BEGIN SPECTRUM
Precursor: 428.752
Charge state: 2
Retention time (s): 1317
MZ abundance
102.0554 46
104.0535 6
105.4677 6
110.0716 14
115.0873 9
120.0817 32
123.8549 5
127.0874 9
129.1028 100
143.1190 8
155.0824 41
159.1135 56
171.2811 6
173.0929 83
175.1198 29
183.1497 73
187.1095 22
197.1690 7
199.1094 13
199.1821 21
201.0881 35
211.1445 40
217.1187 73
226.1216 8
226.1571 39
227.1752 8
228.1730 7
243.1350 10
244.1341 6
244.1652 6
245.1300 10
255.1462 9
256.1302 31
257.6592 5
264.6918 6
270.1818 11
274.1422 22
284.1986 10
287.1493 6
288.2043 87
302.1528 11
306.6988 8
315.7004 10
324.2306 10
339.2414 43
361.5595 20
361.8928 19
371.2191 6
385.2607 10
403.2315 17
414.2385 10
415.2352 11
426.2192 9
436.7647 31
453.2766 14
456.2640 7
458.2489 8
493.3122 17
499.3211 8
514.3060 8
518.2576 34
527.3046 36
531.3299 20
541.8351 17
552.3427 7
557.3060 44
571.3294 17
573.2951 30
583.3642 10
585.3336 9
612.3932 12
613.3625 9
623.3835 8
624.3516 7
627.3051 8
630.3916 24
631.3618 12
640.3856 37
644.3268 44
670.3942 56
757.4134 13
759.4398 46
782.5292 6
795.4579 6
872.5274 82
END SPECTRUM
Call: SVLGDLPR
Chance of being right: 0.90
PTMs: none
Chemical formula: C37H65N11O12
Intensity explained: 12%
Backbone bonds with an ion: 5 of 7
From protein: UDP-N-acetylglucosamine 2-epimerase (non-hydrolyzing) (DEACI_0363, A0A8S0XAE5)
Protein positions: 258-265
Protein's organism: Acididesulfobacillus acetoxydans
Ion assignments: 175.1198 = y1 | 385.2607 = y3 | 557.3060 = y5 | 670.3942 = y6 | 187.1095 = b2 | 585.3336 = b6 | 255.1462 = y2-17 | 159.1135 = a2
Likely also present: AEPILEVKDLR/3 at m/z 428.25, with 201.0881 = b2 | 288.2043 = y2 | 403.2315 = y3 | 531.3299 = y4 | 759.4398 = y6 | 872.5274 = y7

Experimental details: The biological source of the sample is Acididesulfobacillus acetoxydans. Sample details: strain: DSM 29876; material: cells; medium: anoxic basal medium with glycerol and yeast extract; time: mid-exponential phase; treatment: nitrate as electron acceptor (20 mM nitrate). The proteins were cleaved with trypsin. Instrument: Orbitrap Exploris 480, HCD.